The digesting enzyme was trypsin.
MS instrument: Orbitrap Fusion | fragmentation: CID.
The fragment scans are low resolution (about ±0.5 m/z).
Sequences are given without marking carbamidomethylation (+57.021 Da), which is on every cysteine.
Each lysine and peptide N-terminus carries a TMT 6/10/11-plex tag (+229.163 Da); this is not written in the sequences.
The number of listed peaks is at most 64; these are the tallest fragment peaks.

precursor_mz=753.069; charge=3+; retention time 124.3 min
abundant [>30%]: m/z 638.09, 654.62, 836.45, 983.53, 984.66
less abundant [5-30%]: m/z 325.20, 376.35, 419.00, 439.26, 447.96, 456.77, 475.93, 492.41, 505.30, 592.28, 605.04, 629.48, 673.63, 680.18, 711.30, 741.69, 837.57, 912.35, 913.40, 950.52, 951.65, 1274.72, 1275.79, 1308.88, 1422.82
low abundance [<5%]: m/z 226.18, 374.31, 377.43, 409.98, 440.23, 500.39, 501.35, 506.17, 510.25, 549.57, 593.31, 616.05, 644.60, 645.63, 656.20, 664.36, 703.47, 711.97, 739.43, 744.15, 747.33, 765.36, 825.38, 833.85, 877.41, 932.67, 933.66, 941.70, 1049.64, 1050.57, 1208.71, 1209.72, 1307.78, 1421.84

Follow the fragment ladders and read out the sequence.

The precursor ion at m/z 753.069 carries charge 3+, so its neutral mass is 2256.185 Da.

y ladder (C-terminus first), start = water + proton (19.018):
y1 376.35: +357.33 = K(+229.16)
y2 505.30: +128.95 = E
y3 592.28: +86.98 = S
y4 739.43: +147.15 = F
y5 836.45: +97.02 = P
y6 950.52: +114.07 = N
y7 1049.64: +99.12 = V
y9 1274.72: +225.08 = tentatively P + Q, order unknown
Delta mass, final y ion to intact peptide (MH+): 982.47 = residues not identified by this step

b-ion series, N-terminus onward, starting at 1.007 (a proton):
b? 501.35: +500.34 = tentatively D + R, after taking off the terminal +229.16, order unknown
b? 664.36: +163.01 = Y
b? 765.36: +101.00 = T
b? 912.35: +146.99 = F
b? 983.53: +71.18 = A
b? 1208.71: +225.18 = tentatively P + Q, order unknown
b? 1307.78: +99.07 = V
b? 1421.84: +114.06 = N

Result: {500.34}YTFA{225.18}VNPFSEK, incomplete where a mass is shown.

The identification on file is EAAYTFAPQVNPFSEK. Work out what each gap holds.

500.34: [TMT6plex]-EAA, 500.280 by calculation
225.18: PQ, 225.111 by calculation
Total: 2256.183 Da calculated, 2256.185 Da from the precursor.

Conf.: 99%
Peaks accounted for: 638.09 = y9++, 983.53 = b7, 654.62 = b10++, 836.45 = y5, 950.52 = y6, 951.65 = y6 isotope, 837.57 = y5 isotope, 419.00 = y5++, 492.41 = b7++, 475.93 = y6++, 673.63 = y10++, 376.35 = y1, 912.35 = b6, 605.04 = b9++, 592.28 = y3, 505.30 = y2, 1274.72 = y9, 711.30 = b11++, 765.36 = b5, 1307.78 = b10, 1421.84 = b11, 501.35 = b3, 664.36 = b4, 593.31 = y3 isotope, 1049.64 = y7, 739.43 = y4, 506.17 = y2 isotope, 377.43 = y1 isotope, 1208.71 = b9